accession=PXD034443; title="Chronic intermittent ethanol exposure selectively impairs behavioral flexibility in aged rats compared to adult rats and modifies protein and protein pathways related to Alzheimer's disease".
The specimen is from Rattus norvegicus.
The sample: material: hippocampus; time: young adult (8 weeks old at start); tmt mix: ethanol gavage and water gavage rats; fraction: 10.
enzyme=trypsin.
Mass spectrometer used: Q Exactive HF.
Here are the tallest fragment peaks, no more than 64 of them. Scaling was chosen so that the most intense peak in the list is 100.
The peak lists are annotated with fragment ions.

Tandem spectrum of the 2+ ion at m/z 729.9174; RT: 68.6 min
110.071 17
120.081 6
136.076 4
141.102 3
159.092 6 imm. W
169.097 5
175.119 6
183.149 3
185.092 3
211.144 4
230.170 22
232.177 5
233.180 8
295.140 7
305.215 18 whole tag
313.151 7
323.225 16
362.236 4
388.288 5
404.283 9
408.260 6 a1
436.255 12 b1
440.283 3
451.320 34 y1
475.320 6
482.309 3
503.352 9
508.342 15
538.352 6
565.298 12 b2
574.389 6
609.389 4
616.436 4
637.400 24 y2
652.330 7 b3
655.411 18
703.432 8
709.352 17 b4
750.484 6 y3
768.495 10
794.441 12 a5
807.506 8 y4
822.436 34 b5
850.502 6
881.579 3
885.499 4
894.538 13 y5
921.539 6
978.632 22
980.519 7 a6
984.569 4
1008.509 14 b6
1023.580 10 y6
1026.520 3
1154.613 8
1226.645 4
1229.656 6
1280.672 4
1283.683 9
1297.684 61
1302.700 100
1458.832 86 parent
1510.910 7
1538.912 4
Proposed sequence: [+304.2071]-MESGLWK[+304.2071] - 99%
Mods: a TMTpro tag on the N-terminus and a TMTpro tag on K7
Elemental formula: C54[13C]14H109N11[15N]4O17S
Theoretical neutral mass: 1457.8198 Da
Intensity explained: 40%
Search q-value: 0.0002
Species: Rattus norvegicus
Measured neutral mass: 1457.820 Da